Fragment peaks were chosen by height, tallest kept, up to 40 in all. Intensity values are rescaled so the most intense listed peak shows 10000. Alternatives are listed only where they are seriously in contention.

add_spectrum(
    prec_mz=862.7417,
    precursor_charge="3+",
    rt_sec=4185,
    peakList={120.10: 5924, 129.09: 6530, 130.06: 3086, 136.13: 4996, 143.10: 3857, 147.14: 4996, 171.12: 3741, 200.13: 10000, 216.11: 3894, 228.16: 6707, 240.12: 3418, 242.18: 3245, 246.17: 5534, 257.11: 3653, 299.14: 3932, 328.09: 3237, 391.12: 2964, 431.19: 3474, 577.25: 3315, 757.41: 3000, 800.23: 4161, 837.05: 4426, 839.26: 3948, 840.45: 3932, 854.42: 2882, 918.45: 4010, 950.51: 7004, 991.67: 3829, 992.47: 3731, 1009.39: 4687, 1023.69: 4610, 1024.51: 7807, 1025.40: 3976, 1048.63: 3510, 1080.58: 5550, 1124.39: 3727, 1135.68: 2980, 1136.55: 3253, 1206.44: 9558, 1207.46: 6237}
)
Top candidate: VAQQLFGDVDM[Oxidation]NKDGLFDESDVK
Match confidence: very strong
Elemental formula: C111H172N28O41S
Theoretical neutral mass: 2585.1955 Da
Mass error: +3.0 ppm
Cleavages seen: 11 of 22
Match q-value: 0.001
Protein: JmjC domain-containing protein (A0A913Y2M2)
Position in protein: 369-391
Order not shown by the fragments: V1-A2, L5-F6, G7-D10, M11-K13, G15-L16, F17-D18, E19-D21
Fragment matches:
  120.10 imm(F)
  129.09 y1-H2O
  143.10 a2
  147.14 y1
  171.12 b2
  228.16 y2-H2O
  246.17 y2
  299.14 b3
  577.25 y5
  757.41 y13++
  839.26 y7
  950.51 y17++
  1009.39 y9
  1080.58 y19++
  1124.39 y10
  1135.68 y20-H2O++

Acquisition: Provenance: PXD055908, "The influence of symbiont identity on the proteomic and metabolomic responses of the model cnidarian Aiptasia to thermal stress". The sample material stems from Exaiptasia diaphana. The sample: material: host tissue fraction (symbionts removed). Digestion enzyme: trypsin. The instrument in this experiment was Orbitrap Fusion Lumos; ions were fragmented by HCD. Fragments were measured at unit resolution, so match them within 0.5 m/z.